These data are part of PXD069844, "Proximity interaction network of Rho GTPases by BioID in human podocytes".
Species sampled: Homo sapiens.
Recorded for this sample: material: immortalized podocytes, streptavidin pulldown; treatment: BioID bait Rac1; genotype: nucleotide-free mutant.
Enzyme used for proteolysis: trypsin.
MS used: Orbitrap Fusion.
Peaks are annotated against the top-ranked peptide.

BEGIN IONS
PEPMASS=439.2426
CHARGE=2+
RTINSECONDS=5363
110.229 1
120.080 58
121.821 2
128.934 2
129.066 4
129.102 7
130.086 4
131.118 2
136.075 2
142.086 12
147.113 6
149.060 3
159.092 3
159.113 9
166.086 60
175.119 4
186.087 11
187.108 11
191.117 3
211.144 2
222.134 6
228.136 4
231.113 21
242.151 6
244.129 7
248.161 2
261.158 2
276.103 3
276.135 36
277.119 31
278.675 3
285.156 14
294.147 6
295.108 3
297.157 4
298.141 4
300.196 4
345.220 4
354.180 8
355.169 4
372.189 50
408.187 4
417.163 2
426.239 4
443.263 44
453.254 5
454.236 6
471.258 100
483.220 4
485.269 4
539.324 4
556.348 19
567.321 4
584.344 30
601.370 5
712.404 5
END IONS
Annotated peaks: [(471.258, "b4"), (166.086, "y1"), (120.080, "immonium F"), (372.189, "b3"), (443.263, "a4"), (276.135, "y2-H2O"), (277.119, "y2-NH3"), (584.344, "b5"), (556.348, "a5"), (285.156, "int(GQV)"), (186.087, "int(GQ)"), (159.113, "a1"), (354.180, "b3-H2O"), (244.129, "b2"), (454.236, "b4-NH3"), (242.151, "int(IQ)"), (294.147, "y2"), (712.404, "b6"), (228.136, "int(QV)"), (567.321, "b5-NH3")]
Ranking:
1. K[+58.0055]GQVIQF (medium, 65%)
2. anything else (very low, 35%)